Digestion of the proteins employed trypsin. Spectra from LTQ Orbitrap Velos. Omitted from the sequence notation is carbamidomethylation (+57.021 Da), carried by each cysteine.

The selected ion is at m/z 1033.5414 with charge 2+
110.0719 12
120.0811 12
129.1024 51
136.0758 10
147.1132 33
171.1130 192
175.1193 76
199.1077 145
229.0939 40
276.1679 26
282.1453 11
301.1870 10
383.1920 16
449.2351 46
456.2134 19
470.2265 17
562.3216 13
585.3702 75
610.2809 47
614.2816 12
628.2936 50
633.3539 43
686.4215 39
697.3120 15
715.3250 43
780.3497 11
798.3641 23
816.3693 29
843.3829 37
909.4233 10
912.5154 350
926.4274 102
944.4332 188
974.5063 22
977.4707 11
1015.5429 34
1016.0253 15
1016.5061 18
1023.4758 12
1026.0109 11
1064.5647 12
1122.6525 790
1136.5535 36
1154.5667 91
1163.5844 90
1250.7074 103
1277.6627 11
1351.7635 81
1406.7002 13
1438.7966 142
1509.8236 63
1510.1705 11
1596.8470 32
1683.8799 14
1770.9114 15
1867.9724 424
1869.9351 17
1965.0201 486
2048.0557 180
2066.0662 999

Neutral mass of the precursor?
Neutral mass = 2 × (m/z − 1.00728) = 2065.068 Da.

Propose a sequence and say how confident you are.
TPPSSSASTQPLPETPVLTR [very strong]

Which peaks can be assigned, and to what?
{"171.1130": "a2", "175.1193": "y1", "199.1077": "b2", "276.1679": "y2", "282.1453": "internal PPS", "383.1920": "b4", "470.2265": "b5", "585.3702": "y5", "610.2809": "b7-H2O", "628.2936": "b7", "686.4215": "y6", "697.3120": "b8-H2O", "715.3250": "b8", "798.3641": "b9-H2O", "816.3693": "b9", "912.5154": "y8", "926.4274": "b10-H2O", "944.4332": "b10", "974.5063": "y19-NH3 2+", "1023.4758": "b11-H2O", "1122.6525": "y10", "1136.5535": "b12-H2O", "1154.5667": "b12", "1250.7074": "y11", "1351.7635": "y12", "1438.7966": "y13", "1509.8236": "y14", "1596.8470": "y15", "1683.8799": "y16", "1770.9114": "y17", "1867.9724": "y18", "1965.0201": "y19", "2066.0662": "prec"}